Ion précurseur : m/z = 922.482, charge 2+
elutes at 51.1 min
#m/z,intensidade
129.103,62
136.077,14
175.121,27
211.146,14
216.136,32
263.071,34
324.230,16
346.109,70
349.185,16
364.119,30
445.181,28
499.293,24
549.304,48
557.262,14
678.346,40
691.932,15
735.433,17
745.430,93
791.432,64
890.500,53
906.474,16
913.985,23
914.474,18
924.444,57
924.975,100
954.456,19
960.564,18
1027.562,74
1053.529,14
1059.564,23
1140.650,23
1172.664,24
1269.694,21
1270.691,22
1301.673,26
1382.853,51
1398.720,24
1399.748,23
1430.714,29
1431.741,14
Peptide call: TTS(fo)KEELHVLESLSSR (35%); (fo)-TTSKEELHVLESLSSR (30%); T(fo)TSKEELHVLESLSSR (10%); TT(fo)SKEELHVLESLSSR (10%)
The site of the modification is ambiguous.
Protein: Protein SLX4IP (SLX4IP, Q5VYV7)
Protein positions: 353-368
Fragment annotation (top candidate): 175.121: y1; 349.185: y3; 549.304: y5; 557.262: b5-H2O; 678.346: y6; 791.432: y7; 890.500: y8; 954.456: b8; 1027.562: y9; 1053.529: b9; 1140.650: y10; 1269.694: y11; 1270.691: y11 isotope; 1398.720: y12

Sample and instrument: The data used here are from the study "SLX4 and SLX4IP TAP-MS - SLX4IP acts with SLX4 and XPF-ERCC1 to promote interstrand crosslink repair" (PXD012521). The sample derives from Homo sapiens. The sample: strain: HEK293T; material: cells; genotype: stable expression of C-terminal SFB-tagged SLX4IP; treatment: untreated; extract: tandem affinity purification (streptavidin and S-protein beads). The protease here was trypsin. The peptide ions were fragmented by HCD; the mass spectrometer was Q Exactive.